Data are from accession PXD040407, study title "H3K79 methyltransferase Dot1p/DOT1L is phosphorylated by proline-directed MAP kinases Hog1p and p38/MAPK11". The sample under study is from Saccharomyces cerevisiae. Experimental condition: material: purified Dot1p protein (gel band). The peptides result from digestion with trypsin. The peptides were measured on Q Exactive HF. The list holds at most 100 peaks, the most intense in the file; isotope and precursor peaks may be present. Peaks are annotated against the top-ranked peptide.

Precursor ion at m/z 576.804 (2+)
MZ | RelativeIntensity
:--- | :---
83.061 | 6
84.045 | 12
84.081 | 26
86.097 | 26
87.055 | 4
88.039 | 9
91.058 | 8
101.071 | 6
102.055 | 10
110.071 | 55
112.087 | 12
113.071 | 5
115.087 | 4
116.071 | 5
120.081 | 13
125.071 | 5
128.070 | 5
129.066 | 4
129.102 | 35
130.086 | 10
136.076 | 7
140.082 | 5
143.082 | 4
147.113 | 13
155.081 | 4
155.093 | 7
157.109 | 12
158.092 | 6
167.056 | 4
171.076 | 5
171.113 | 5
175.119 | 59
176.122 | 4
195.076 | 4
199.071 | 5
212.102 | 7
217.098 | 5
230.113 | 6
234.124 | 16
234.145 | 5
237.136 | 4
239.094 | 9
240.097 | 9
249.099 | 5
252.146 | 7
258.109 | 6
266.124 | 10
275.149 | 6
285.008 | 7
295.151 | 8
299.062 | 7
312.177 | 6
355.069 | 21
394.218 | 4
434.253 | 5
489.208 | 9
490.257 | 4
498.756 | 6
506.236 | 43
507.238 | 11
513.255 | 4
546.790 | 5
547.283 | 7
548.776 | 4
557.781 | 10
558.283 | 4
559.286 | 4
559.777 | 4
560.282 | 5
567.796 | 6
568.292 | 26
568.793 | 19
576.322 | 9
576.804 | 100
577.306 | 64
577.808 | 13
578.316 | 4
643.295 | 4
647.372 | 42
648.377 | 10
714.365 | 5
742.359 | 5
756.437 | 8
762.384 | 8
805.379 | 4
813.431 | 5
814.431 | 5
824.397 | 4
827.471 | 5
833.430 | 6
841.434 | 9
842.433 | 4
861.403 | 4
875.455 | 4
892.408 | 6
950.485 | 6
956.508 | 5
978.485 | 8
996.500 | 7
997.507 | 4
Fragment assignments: 175.12 [y1], 312.18 [y2], 647.37 [y5], 833.43 [y7], 996.50 [y8], 498.76 [y8 2+], 506.24 [b4], 643.30 [b5], 742.36 [b6], 841.43 [b7], 978.49 [b8], 157.11 [y1-H2O], 158.09 [y1-NH3], 295.15 [y2-NH3], 394.22 [y3-NH3], 489.21 [b4-NH3], 824.40 [b7-NH3], 714.37 [a6], 813.43 [a7], 567.80 [p-H2O 2+], 568.29 [p-NH3 2+], 576.80 [p 2+], 88.04 [immonium D], 110.07 [immonium H], 112.09 [immonium R-NH3], 136.08 [immonium Y], 176.12 [y1 13C], 507.24 [b4 13C], 568.79 [p-NH3 2+ 13C], 577.31 [p 2+ 13C], 577.81 [p 2+ 13C2], 648.38 [y5 13C], 814.43 [a7 13C], 842.43 [b7 13C], 997.51 [y8 13C]
Candidate: RYADHVVHR
Confidence: 99%
Calculated monoisotopic mass: 1151.5948 Da
Intensity explained: 55%
Protein match: Protein SSD1 (SSD1, P24276)
Observed mass: 1151.593 Da
Order not shown by the fragments: A3-D4